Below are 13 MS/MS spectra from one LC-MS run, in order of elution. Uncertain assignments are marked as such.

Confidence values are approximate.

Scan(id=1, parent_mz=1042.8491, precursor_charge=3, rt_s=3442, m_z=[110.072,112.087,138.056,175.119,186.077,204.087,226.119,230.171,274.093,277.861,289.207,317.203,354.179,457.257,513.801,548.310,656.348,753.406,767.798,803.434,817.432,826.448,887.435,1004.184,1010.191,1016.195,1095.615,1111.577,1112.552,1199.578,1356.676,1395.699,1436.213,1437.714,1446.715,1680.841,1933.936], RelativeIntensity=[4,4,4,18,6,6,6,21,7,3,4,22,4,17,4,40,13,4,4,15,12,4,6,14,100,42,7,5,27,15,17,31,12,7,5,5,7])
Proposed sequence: (tmt)-SPSQQRLS(ph)PQGQQPVSPQSGSPQQQR
Estimated probability: 90%
Monoisotopic mass: 3125.5206 Da
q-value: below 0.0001
Taxon: Mus musculus
Explained peaks: 112.087 -> R-NH3 immonium, 175.119 -> y1, 226.119 -> internal PQ, 230.171 -> whole tag, 289.207 -> a1, 317.203 -> b1, 354.179 -> internal QQP, 457.257 -> b6 2+, 513.801 -> b7 2+, 548.310 -> b8-H3PO4 2+, 656.348 -> y5, 753.406 -> b12-H3PO4 2+, 817.432 -> b13-H3PO4 2+, 887.435 -> y8, 1010.191 -> prec-H3PO4 3+, 1095.615 -> b8-H3PO4, 1112.552 -> y10, 1199.578 -> y11, 1356.676 -> y25-H3PO4 2+, 1395.699 -> y13, 1933.936 -> y18

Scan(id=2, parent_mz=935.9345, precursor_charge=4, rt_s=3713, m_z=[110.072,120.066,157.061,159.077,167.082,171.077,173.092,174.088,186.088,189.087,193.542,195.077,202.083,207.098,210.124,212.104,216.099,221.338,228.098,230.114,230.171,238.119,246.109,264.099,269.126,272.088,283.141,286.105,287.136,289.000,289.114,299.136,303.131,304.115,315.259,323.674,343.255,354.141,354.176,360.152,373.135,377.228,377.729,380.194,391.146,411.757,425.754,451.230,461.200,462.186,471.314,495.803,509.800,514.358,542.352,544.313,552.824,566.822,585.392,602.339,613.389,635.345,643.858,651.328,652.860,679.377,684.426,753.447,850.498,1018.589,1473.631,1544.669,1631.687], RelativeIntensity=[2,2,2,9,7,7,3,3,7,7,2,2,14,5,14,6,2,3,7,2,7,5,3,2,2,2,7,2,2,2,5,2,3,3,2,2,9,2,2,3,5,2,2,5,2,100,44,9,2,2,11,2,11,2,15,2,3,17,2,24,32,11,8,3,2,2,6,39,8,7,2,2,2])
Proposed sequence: (tmt)-IQAAAS(ph)PPANATAASDTNAGDRGQTNNAASASASNST
Estimated probability: 90%
Monoisotopic mass: 3739.6874 Da
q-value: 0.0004
Taxon: Mus musculus
Explained peaks: 120.066 -> y1, 189.087 -> y2-H2O, 207.098 -> y2, 212.104 -> internal AAS-H2O, 228.098 -> internal SAS-H2O, 230.114 -> internal AAS, 230.171 -> whole tag, 246.109 -> internal SAS, 269.126 -> internal NAT-H2O, 283.141 -> internal PAN, 287.136 -> internal NAT, 289.114 -> internal SNS, 303.131 -> y3-H2O, 304.115 -> y3-NH3, 315.259 -> a1, 343.255 -> b1, 354.176 -> internal PANA, 360.152 -> internal SASN, 380.194 -> internal PPAN, 391.146 -> y4-NH3, 451.230 -> internal PPANA, 461.200 -> y5-H2O, 462.186 -> y5-NH3, 471.314 -> b2, 514.358 -> a3, 542.352 -> b3, 585.392 -> a4, 613.389 -> b4, 684.426 -> b5, 753.447 -> b6-H3PO4, 850.498 -> b7-H3PO4, 1018.589 -> b9-H3PO4

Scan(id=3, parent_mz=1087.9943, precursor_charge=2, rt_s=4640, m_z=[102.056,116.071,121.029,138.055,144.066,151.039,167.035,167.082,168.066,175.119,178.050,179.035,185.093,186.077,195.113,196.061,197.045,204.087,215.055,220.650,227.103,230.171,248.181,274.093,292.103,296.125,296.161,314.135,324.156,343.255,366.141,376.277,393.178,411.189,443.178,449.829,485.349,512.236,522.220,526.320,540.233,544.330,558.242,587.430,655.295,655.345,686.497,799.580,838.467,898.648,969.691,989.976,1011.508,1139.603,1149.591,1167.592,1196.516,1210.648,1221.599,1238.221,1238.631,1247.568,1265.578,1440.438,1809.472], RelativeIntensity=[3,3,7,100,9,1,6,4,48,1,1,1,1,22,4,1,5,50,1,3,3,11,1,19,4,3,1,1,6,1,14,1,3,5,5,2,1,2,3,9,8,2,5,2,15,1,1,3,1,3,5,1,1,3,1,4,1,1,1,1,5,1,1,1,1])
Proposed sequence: (tmt)-LGGSPTNGNS(ph)AAPSPPESEP
Estimated probability: 40%
Not ruled out: (tmt)-LGGSPT(ph)NGNSAAPSPPESEP [40%]
Same sequence; the site is what is uncertain.
Explained peaks (top candidate): 102.056 -> E immonium, 116.071 -> y1, 227.103 -> y2-H2O, 230.171 -> whole tag, 314.135 -> y3-H2O, 343.255 -> b1, 443.178 -> y4-H2O, 526.320 -> b4-H2O, 540.233 -> y5-H2O, 544.330 -> b4, 558.242 -> y5, 655.295 -> y6, 838.467 -> b7-H2O, 1167.592 -> b11-H3PO4, 1238.631 -> b12-H3PO4, 1247.568 -> b11-H2O, 1265.578 -> b11

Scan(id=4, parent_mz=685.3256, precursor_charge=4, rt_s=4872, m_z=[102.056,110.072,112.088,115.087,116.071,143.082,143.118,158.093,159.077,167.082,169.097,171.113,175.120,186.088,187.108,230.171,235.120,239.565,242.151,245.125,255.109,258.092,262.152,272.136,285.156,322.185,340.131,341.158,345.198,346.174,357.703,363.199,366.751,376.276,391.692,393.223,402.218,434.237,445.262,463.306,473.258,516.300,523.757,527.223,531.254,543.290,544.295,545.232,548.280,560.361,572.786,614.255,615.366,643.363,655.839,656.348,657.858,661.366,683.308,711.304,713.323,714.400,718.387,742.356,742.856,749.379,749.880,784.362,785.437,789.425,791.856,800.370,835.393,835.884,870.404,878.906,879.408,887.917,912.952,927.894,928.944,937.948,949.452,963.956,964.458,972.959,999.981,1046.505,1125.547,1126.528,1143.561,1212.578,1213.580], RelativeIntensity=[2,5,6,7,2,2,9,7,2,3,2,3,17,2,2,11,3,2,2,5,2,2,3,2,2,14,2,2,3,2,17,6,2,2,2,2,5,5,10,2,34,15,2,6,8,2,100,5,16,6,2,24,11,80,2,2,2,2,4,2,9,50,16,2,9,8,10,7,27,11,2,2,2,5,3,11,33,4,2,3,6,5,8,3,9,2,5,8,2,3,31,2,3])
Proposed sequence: (tmt)-DGAAVAAVSADRDS(ph)PPC(cam)AGLNATSR
Estimated probability: 98%
Monoisotopic mass: 2737.2694 Da
Explained peaks: 112.088 -> R-NH3 immonium, 115.087 -> internal AA-CO, 143.082 -> internal AA, 143.118 -> internal AV-CO, 158.093 -> y1-NH3, 159.077 -> internal SA, 169.097 -> internal VS-H2O, 171.113 -> internal AV, 175.120 -> y1, 186.088 -> internal NA, 187.108 -> internal VS, 230.171 -> whole tag, 242.151 -> internal AAV, 245.125 -> y2-NH3, 258.092 -> internal PC(cam), 262.152 -> y2, 272.136 -> internal DR, 285.156 -> internal GLN, 345.198 -> b1, 346.174 -> y3-NH3, 363.199 -> y3, 402.218 -> b2, 434.237 -> y4, 445.262 -> a3, 473.258 -> b3, 516.300 -> a4, 523.757 -> y10 2+, 531.254 -> y5-NH3, 544.295 -> b4, 548.280 -> y5, 615.366 -> a5, 643.363 -> b5, 661.366 -> y6, 714.400 -> b6, 718.387 -> y7, 742.356 -> y14-H3PO4 2+, 749.379 -> b14-H3PO4 2+, 749.880 -> b14-H3PO4 2+ 13C, 785.437 -> b7, 789.425 -> y8, 835.393 -> y16-H3PO4 2+, 878.906 -> y17-H3PO4 2+, 927.894 -> y17 2+, 949.452 -> y9, 963.956 -> y19-H3PO4 2+, 1046.505 -> y10, 1125.547 -> y11-H2O, 1126.528 -> y11-NH3, 1143.561 -> y11, 1212.578 -> y12-H3PO4

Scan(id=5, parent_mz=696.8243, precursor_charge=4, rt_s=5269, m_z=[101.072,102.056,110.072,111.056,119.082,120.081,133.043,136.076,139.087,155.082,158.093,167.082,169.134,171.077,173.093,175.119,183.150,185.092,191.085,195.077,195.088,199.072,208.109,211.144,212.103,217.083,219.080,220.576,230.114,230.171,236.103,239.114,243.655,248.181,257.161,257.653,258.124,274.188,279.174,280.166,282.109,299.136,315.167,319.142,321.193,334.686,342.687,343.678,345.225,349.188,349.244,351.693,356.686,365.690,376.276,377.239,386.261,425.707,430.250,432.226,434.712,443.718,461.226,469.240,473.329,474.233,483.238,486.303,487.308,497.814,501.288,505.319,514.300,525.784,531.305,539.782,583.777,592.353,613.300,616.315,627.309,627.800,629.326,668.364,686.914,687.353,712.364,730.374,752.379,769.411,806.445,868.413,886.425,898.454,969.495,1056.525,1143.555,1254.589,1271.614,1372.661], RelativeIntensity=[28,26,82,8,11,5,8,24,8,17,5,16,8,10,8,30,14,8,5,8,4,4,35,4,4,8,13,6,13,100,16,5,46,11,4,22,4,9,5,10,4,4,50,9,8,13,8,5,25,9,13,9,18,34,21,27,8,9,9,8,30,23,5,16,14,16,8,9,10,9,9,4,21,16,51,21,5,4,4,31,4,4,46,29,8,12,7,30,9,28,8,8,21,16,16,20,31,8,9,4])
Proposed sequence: (tmt)-FHDTSS(ph)PLM(ox)ATQSSAETHWAVR
Estimated probability: 75%
Not ruled out: (tmt)-FHDTS(ph)SPLM(ox)ATQSSAETHWAVR [20%]
Same sequence; the site is what is uncertain.
Taxon: Mus musculus
Explained peaks (top candidate): 101.072 -> Q immonium, 102.056 -> E immonium, 110.072 -> H immonium, 120.081 -> F immonium, 155.082 -> internal AT-H2O, 158.093 -> y1-NH3, 173.093 -> internal AT, 175.119 -> y1, 183.150 -> internal PL-CO, 191.085 -> internal M(ox)A-CO, 199.072 -> internal DT-H2O, 211.144 -> internal PL, 212.103 -> internal TQ-H2O, 217.083 -> internal DT, 219.080 -> internal M(ox)A, 230.114 -> internal TQ, 230.171 -> whole tag, 239.114 -> internal TH, 257.161 -> y2-NH3, 257.653 -> b2 2+, 258.124 -> internal WA, 274.188 -> y2, 315.167 -> b3 2+, 334.686 -> y5 2+, 345.225 -> y3, 349.244 -> a1, 356.686 -> b4-H2O 2+, 365.690 -> b4 2+, 377.239 -> b1, 443.718 -> b6-H3PO4 2+, 486.303 -> a2, 514.300 -> b2, 531.305 -> y4, 627.309 -> y11-H2O 2+, 627.800 -> y11-NH3 2+, 629.326 -> b3, 668.364 -> y5, 712.364 -> b4-H2O, 730.374 -> b4, 752.379 -> y6-NH3, 769.411 -> y6, 886.425 -> b6-H3PO4, 898.454 -> y7, 969.495 -> y8, 1056.525 -> y9, 1143.555 -> y10, 1254.589 -> y11-NH3, 1271.614 -> y11, 1372.661 -> y12

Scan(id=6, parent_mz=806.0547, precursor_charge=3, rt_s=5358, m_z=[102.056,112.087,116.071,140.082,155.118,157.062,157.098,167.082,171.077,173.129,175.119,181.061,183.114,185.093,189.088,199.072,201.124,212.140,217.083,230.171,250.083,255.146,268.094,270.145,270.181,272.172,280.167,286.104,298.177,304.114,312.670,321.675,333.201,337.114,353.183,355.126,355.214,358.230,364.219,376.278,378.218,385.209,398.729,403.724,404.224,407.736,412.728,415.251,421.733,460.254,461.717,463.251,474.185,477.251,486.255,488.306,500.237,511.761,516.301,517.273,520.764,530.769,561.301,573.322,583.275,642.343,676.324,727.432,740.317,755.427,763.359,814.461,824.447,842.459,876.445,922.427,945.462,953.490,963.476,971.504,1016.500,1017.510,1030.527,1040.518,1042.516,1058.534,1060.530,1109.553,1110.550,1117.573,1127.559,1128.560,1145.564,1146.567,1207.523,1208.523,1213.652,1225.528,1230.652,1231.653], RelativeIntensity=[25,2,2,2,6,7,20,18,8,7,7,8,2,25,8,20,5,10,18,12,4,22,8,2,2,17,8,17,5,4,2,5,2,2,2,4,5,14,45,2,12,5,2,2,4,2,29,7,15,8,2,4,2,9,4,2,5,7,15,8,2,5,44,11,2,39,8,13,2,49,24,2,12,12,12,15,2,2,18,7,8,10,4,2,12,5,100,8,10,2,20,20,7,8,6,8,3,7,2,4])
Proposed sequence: (tmt)-QGTGS(ph)LSESSIPSISDTSTPR
Estimated probability: 98%
Monoisotopic mass: 2415.1369 Da
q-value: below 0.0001
Taxon: Mus musculus
Explained peaks: 102.056 -> E immonium, 112.087 -> R-NH3 immonium, 157.098 -> internal PS-CO, 167.082 -> internal PS-H2O, 171.077 -> internal TS-H2O, 173.129 -> internal LS-CO, 175.119 -> y1, 183.114 -> internal LS-H2O, 185.093 -> internal PS, 189.088 -> internal TS, 199.072 -> internal SE-H2O, 201.124 -> internal LS, 217.083 -> internal SE, 230.171 -> whole tag, 255.146 -> y2-NH3, 272.172 -> y2, 280.167 -> internal SIP-H2O, 286.104 -> internal SES-H2O, 298.177 -> internal SIP, 304.114 -> internal SES, 355.214 -> y3-H2O, 358.230 -> b1, 385.209 -> internal SSIP, 415.251 -> b2, 460.254 -> y4, 488.306 -> a3, 500.237 -> internal PSISD, 516.301 -> b3, 530.769 -> y10 2+, 561.301 -> y5, 573.322 -> b4, 642.343 -> b5-H3PO4, 676.324 -> y6, 740.317 -> b5, 755.427 -> b6-H3PO4, 763.359 -> y7, 842.459 -> b7-H3PO4, 876.445 -> y8, 922.427 -> y17 2+, 945.462 -> y9-H2O, 963.476 -> y9, 971.504 -> b8-H3PO4, 1042.516 -> y10-H2O, 1058.534 -> b9-H3PO4, 1060.530 -> y10, 1145.564 -> b10-H3PO4, 1146.567 -> b10-H3PO4 13C, 1225.528 -> b10-H2O

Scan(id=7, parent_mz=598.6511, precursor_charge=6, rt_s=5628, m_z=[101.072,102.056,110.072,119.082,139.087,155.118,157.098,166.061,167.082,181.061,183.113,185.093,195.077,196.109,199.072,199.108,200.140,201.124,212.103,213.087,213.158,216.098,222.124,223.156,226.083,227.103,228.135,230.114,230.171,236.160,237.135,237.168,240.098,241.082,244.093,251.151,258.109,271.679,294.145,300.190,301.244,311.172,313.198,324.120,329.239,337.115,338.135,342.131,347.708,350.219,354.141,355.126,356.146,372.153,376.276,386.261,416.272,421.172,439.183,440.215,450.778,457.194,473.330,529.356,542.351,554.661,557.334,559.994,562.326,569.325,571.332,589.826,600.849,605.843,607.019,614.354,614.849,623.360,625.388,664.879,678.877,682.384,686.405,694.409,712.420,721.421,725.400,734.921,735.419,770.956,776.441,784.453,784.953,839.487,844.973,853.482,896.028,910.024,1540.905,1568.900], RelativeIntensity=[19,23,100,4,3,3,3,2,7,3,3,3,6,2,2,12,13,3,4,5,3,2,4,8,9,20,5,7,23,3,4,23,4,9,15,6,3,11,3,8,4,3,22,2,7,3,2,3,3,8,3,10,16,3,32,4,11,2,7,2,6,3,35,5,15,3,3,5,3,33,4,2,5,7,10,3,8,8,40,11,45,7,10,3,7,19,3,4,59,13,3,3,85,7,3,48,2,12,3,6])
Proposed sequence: (tmt)-VSIQSRPGSSQLVHIPEETQENISTS(ph)PK(tmt)
Estimated probability: 98%
Monoisotopic mass: 3585.8446 Da
Taxon: Mus musculus
Explained peaks: 101.072 -> Q immonium, 102.056 -> E immonium, 110.072 -> H immonium, 183.113 -> internal SI-H2O, 199.108 -> internal PE-CO, 200.140 -> internal NI-CO, 201.124 -> internal SI, 212.103 -> internal TQ-H2O, 216.098 -> internal QS, 223.156 -> internal HI-CO, 226.083 -> internal EN-H2O, 227.103 -> internal PE, 228.135 -> internal NI, 230.114 -> internal TQ, 230.171 -> whole tag, 237.135 -> internal VH, 237.168 -> y2 2+, 240.098 -> internal QE-H2O, 244.093 -> internal EN, 251.151 -> internal HI, 258.109 -> internal QE, 271.679 -> y3-H3PO4 2+, 301.244 -> a1, 329.239 -> b1, 338.135 -> internal PEE-H2O, 350.219 -> internal LVH, 354.141 -> internal QEN-H2O, 356.146 -> internal PEE, 372.153 -> internal QEN, 376.276 -> y1, 416.272 -> b2, 450.778 -> b6 2+, 457.194 -> internal PEET, 473.330 -> y2, 529.356 -> b3, 542.351 -> y3-H3PO4, 562.326 -> b9-H2O 2+, 569.325 -> b14 3+, 571.332 -> b9 2+, 605.843 -> b10-H2O 2+, 607.019 -> b15 3+, 614.849 -> b10 2+, 678.877 -> b11 2+, 682.384 -> b17 3+, 725.400 -> b18 3+, 735.419 -> b12 2+, 776.441 -> b13-NH3 2+, 784.953 -> b13 2+, 844.973 -> b14-NH3 2+, 853.482 -> b14 2+, 910.024 -> b15 2+, 1540.905 -> a13, 1568.900 -> b13

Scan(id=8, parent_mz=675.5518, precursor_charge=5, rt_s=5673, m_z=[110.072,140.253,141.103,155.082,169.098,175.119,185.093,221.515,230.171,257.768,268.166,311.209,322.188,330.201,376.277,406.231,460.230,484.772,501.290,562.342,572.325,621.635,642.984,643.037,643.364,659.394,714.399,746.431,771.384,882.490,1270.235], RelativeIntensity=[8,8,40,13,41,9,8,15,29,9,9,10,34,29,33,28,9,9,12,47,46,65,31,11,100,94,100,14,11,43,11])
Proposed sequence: (tmt)-AEAAAAPAVAPGPAQPGHVS(ph)PTPATTSPGEK(tmt)
Estimated probability: 35%
Not ruled out: (tmt)-AEAAAAPAVAPGPAQPGHVSPT(ph)PATTSPGEK(tmt) [30%]; (tmt)-AEAAAAPAVAPGPAQPGHVSPTPAT(ph)TSPGEK(tmt) [10%]; (tmt)-AEAAAAPAVAPGPAQPGHVSPTPATT(ph)SPGEK(tmt) [10%]
Same sequence; the site is what is uncertain.
Taxon: Mus musculus
Explained peaks (top candidate): 110.072 -> H immonium, 141.103 -> internal AP-CO, 155.082 -> internal PG, 169.098 -> internal AP, 185.093 -> internal SP, 230.171 -> whole tag, 268.166 -> internal PAV, 330.201 -> y4 2+, 376.277 -> y1, 501.290 -> b3, 562.342 -> y3, 572.325 -> b4, 643.364 -> b5, 659.394 -> y4, 714.399 -> b6, 746.431 -> y5, 882.490 -> b8

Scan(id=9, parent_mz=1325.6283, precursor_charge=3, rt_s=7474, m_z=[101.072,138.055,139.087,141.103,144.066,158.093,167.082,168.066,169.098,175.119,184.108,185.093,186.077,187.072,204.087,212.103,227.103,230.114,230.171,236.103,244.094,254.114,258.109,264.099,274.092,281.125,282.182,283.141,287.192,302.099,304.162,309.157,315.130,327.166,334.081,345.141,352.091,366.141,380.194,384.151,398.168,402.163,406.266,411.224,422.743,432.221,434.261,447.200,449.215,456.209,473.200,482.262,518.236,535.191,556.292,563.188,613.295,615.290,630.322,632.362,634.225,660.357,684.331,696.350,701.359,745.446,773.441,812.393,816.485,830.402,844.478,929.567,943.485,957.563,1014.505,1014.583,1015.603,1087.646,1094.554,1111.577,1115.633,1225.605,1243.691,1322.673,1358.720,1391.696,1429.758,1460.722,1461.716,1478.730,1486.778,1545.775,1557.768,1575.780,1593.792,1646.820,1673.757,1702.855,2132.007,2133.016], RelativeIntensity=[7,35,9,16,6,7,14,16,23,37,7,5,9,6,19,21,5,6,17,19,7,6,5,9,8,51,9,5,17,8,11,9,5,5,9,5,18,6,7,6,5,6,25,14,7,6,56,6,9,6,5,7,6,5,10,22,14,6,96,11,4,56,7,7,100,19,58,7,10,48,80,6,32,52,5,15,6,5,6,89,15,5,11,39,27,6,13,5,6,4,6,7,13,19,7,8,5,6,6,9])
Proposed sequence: (tmt)-GFPELALGTQDAGSEGAADDVAPSS(ph)PNPALEAPTQER
Estimated probability: 95%
Monoisotopic mass: 3973.8422 Da
Explained peaks: 101.072 -> Q immonium, 141.103 -> internal AP-CO, 158.093 -> y1-NH3, 167.082 -> internal PS-H2O, 169.098 -> internal AP, 175.119 -> y1, 184.108 -> internal PN-CO, 185.093 -> internal PS, 187.072 -> internal DA, 212.103 -> internal PN, 227.103 -> internal PE, 230.114 -> internal TQ, 230.171 -> whole tag, 244.094 -> internal QD, 258.109 -> internal QE, 282.182 -> internal PAL, 283.141 -> internal NPA, 287.192 -> b1, 302.099 -> internal ADD, 304.162 -> y2, 309.157 -> internal PNP, 315.130 -> internal QDA, 327.166 -> internal PTQ, 334.081 -> internal PSS(ph)-H2O, 345.141 -> internal TQD, 352.091 -> internal PSS(ph), 380.194 -> internal PNPA, 402.163 -> internal GTQD, 406.266 -> a2, 411.224 -> internal PELA, 432.221 -> y3, 434.261 -> b2, 456.209 -> internal PTQE, 482.262 -> internal PALEA, 556.292 -> y10 2+, 563.188 -> internal PSS(ph)PN, 613.295 -> y5-NH3, 630.322 -> y5, 632.362 -> a4, 660.357 -> b4, 684.331 -> y6-NH3, 696.350 -> y13-H3PO4 2+, 701.359 -> y6, 745.446 -> a5, 773.441 -> b5, 812.393 -> y7-H2O, 816.485 -> a6, 830.402 -> y7, 844.478 -> b6, 929.567 -> a7, 943.485 -> y8, 957.563 -> b7, 1014.583 -> b8, 1094.554 -> y10-NH3, 1111.577 -> y10, 1115.633 -> b9, 1243.691 -> b10, 1322.673 -> y12, 1358.720 -> b11, 1391.696 -> y13-H3PO4, 1429.758 -> b12, 1478.730 -> y14-H3PO4, 1486.778 -> b13, 1575.780 -> y15-H3PO4, 1646.820 -> y16-H3PO4, 1673.757 -> y15, 1702.855 -> b15, 2132.007 -> b20, 2133.016 -> b20 13C

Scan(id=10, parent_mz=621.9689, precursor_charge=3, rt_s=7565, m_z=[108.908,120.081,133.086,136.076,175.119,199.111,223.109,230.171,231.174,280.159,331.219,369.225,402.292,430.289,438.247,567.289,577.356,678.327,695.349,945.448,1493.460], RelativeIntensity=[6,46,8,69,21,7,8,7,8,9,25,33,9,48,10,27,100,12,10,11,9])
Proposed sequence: (tmt)-TVFPFSYQES(ph)PPR
Estimated probability: 99%
Monoisotopic mass: 1862.8807 Da
Taxon: Mus musculus
Explained peaks: 120.081 -> F immonium, 136.076 -> Y immonium, 175.119 -> y1, 230.171 -> whole tag, 331.219 -> b1, 369.225 -> y3, 402.292 -> a2, 430.289 -> b2, 438.247 -> y4-H3PO4, 567.289 -> y5-H3PO4, 577.356 -> b3, 695.349 -> y6-H3PO4, 945.448 -> y8-H3PO4

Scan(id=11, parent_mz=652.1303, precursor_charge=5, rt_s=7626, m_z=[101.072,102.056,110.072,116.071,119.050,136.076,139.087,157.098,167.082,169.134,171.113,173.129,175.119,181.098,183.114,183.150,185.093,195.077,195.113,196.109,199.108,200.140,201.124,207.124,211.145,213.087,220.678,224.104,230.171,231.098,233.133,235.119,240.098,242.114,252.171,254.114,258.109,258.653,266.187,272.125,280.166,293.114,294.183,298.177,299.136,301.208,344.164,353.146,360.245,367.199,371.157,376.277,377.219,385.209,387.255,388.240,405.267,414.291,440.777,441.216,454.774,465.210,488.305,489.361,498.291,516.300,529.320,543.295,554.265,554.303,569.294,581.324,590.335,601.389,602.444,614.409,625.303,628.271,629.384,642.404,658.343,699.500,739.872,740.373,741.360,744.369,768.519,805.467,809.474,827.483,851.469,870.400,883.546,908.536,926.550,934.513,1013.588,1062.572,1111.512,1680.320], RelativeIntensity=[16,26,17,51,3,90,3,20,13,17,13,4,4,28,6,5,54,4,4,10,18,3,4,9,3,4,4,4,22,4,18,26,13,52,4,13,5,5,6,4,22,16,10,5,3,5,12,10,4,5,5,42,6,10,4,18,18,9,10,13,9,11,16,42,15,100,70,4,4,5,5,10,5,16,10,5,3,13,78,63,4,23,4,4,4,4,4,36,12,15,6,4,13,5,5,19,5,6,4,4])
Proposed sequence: (tmt)-GTQLPTVSPS(ph)PPVM(ox)IPTVPHTEYIEGSP
Estimated probability: 70%
Not ruled out: (tmt)-GTQLPTVS(ph)PSPPVM(ox)IPTVPHTEYIEGSP [15%]
Same sequence; the site is what is uncertain.
Taxon: Mus musculus
Explained peaks (top candidate): 101.072 -> Q immonium, 102.056 -> E immonium, 110.072 -> H immonium, 116.071 -> y1, 136.076 -> Y immonium, 185.093 -> y2-H2O, 230.171 -> whole tag, 242.114 -> y3-H2O, 280.166 -> internal PTV-H2O, 294.183 -> internal PPV, 298.177 -> internal PTV, 344.164 -> internal PVM(ox), 360.245 -> a2, 371.157 -> y4-H2O, 385.209 -> internal PTVS, 388.240 -> b2, 441.216 -> internal PPVM(ox), 465.210 -> internal PHTE, 488.305 -> a3, 498.291 -> b3-H2O, 516.300 -> b3, 554.303 -> internal PPVM(ox)I, 601.389 -> a4, 628.271 -> internal PHTEY, 629.384 -> b4, 741.360 -> internal PHTEYI, 809.474 -> b6-H2O, 827.483 -> b6, 908.536 -> b7-H2O, 926.550 -> b7, 1013.588 -> b8, 1111.512 -> y10-H2O

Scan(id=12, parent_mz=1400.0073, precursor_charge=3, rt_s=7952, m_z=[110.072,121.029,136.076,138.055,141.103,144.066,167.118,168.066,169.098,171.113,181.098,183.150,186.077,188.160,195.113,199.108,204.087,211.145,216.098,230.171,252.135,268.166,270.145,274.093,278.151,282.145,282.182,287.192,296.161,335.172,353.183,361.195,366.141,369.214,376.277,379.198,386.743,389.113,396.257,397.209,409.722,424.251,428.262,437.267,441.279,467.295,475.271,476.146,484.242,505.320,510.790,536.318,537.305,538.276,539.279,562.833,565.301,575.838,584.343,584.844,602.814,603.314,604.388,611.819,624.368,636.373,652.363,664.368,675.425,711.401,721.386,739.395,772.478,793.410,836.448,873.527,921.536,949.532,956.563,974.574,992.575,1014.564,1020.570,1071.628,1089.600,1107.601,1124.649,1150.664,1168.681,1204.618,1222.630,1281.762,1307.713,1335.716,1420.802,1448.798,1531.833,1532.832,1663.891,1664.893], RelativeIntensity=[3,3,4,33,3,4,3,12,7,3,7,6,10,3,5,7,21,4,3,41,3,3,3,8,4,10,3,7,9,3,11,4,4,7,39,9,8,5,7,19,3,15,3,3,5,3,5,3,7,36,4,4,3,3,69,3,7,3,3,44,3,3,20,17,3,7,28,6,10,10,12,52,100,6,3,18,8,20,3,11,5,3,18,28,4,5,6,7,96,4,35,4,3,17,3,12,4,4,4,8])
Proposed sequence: (tmt)-GHDLSPLASDILTNTS(ph)GSM(ox)DEGDDYLPPTTPAVEK(tmt)
Estimated probability: 35%
Not ruled out: (tmt)-GHDLSPLASDILTNTSGS(ph)M(ox)DEGDDYLPPTTPAVEK(tmt) [30%]; (tmt)-GHDLSPLASDILTNT(ph)SGSM(ox)DEGDDYLPPTTPAVEK(tmt) [25%]
Same sequence; the site is what is uncertain.
Taxon: Mus musculus
Explained peaks (top candidate): 110.072 -> H immonium, 136.076 -> Y immonium, 141.103 -> internal PA-CO, 167.118 -> internal PP-CO, 169.098 -> internal PA, 171.113 -> internal AV, 181.098 -> internal PT-H2O, 183.150 -> internal PL-CO, 195.113 -> internal PP, 199.108 -> internal PT, 211.145 -> internal PL, 216.098 -> internal TN, 230.171 -> whole tag, 268.166 -> internal PAV, 270.145 -> b3 2+, 278.151 -> internal PPT-H2O, 282.182 -> internal PLA, 287.192 -> b1, 296.161 -> internal PPT, 361.195 -> b5-H2O 2+, 369.214 -> internal SPLA, 376.277 -> y1, 386.743 -> y5 2+, 396.257 -> a2, 397.209 -> internal PPTT, 409.722 -> b6-H2O 2+, 424.251 -> b2, 428.262 -> y6-H2O 2+, 437.267 -> y6 2+, 475.271 -> b7 2+, 484.242 -> internal PLASD, 505.320 -> y2, 510.790 -> b8 2+, 536.318 -> y8 2+, 539.279 -> b3, 565.301 -> internal PPTTPA, 575.838 -> y9-H2O 2+, 584.844 -> y9 2+, 602.814 -> b10-H2O 2+, 603.314 -> b10-H2O 2+ 13C, 604.388 -> y3, 611.819 -> b10 2+, 624.368 -> a4, 652.363 -> b4, 675.425 -> y4, 711.401 -> a5, 721.386 -> b5-H2O, 739.395 -> b5, 772.478 -> y5, 836.448 -> b6, 873.527 -> y6, 921.536 -> a7, 949.532 -> b7, 956.563 -> y7-H2O, 974.574 -> y7, 992.575 -> a8, 1020.570 -> b8, 1071.628 -> y8, 1089.600 -> b9-H2O, 1107.601 -> b9, 1150.664 -> y9-H2O, 1168.681 -> y9, 1204.618 -> b10-H2O, 1222.630 -> b10, 1281.762 -> y10, 1307.713 -> a11, 1335.716 -> b11, 1420.802 -> a12, 1448.798 -> b12, 1531.833 -> b13-H2O, 1532.832 -> b13-H2O 13C, 1663.891 -> b14

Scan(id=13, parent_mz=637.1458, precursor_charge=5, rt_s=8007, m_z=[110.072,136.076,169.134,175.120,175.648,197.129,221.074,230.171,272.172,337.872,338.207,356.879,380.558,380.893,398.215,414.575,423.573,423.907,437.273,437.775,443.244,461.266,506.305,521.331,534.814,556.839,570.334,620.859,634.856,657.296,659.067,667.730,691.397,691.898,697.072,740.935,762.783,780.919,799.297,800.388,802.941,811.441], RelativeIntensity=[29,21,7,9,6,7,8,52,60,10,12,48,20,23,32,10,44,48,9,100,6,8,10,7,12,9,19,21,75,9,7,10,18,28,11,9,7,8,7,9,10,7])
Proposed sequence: (tmt)-AK(tmt)TDHGAEIVYK(tmt)SPVVSGDTS(ph)PR
Estimated probability: 75%
Not ruled out: (tmt)-AK(tmt)TDHGAEIVYK(tmt)SPVVS(ph)GDTSPR [10%]; (tmt)-AK(tmt)TDHGAEIVYK(tmt)SPVVSGDT(ph)SPR [10%]
Same sequence; the site is what is uncertain.
Taxon: Mus musculus
Explained peaks (top candidate): 110.072 -> H immonium, 136.076 -> Y immonium, 169.134 -> internal PV-CO, 175.120 -> y1, 197.129 -> internal PV, 230.171 -> whole tag, 272.172 -> y2, 337.872 -> b5 3+, 338.207 -> b5 3+ 13C, 356.879 -> b6 3+, 380.558 -> b7 3+, 380.893 -> b7 3+ 13C, 423.573 -> b8 3+, 423.907 -> b8 3+ 13C, 437.775 -> b4 2+, 461.266 -> b9 3+, 506.305 -> b5 2+, 521.331 -> internal YK(tmt), 534.814 -> b6 2+, 570.334 -> b7 2+, 634.856 -> b8 2+, 667.730 -> b12 3+, 691.397 -> b9 2+, 691.898 -> b9 2+ 13C, 740.935 -> b10 2+, 799.297 -> y7, 800.388 -> y8-H3PO4

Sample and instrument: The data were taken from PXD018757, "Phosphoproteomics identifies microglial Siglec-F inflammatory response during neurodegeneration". The sample under study is from Mus musculus. Experimental condition: method: TMT labelled, phosphopeptide enrichment, LC-MS/MS. Digest: trypsin. Fragmentation by HCD.